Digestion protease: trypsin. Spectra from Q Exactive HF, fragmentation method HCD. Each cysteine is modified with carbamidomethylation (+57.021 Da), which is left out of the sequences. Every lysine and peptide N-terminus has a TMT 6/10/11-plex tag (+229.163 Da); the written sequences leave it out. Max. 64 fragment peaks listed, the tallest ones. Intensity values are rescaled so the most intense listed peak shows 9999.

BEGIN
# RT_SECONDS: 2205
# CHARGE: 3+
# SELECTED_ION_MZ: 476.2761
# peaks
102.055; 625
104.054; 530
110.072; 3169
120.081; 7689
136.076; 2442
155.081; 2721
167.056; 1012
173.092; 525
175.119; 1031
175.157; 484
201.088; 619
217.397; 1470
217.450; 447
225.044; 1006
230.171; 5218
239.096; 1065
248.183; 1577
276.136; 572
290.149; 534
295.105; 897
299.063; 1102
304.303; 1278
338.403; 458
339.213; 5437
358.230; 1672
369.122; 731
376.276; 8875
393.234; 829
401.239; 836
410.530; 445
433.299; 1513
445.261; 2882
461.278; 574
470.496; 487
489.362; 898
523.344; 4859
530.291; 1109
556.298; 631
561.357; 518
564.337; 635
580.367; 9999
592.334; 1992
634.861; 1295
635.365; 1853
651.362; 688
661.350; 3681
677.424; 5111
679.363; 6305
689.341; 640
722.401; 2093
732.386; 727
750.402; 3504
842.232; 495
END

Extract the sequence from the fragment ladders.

The neutral mass of the precursor (m/z 476.2761, 3+) is 1425.806 Da.

y series | from C-terminus | start H2O + H+ (19.018):
y1 376.276: +357.258 = K(+229.16)
y2 523.344: +147.068 = F
y3 580.367: +57.023 = G
y4 677.424: +97.057 = P
End of the y ladder to MH+: 749.39 = residues not identified by this step

The b-ion series, read from the N-terminus, with a start of 1.007 (one proton):
b1 358.230: +357.223 = Q with the terminal +229.16
b2 445.261: +87.031 = S
b3 592.334: +147.073 = F
b4 679.363: +87.029 = S
b5 750.402: +71.039 = A

The matching peptide is QSFSAPGFK; 1425.802 Da is its calculated mass.

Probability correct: 99%
Peak labels:
y1	376.276
y2	523.344
y3	580.367
y4	677.424
y4 2+	339.213
b1	358.230
b2	445.261
b3	592.334
b4	679.363
b5	750.402
b4-H2O	661.350
b5-H2O	732.386
a3	564.337
a5	722.401
int PG	155.081
imm F	120.081
intact tag	230.171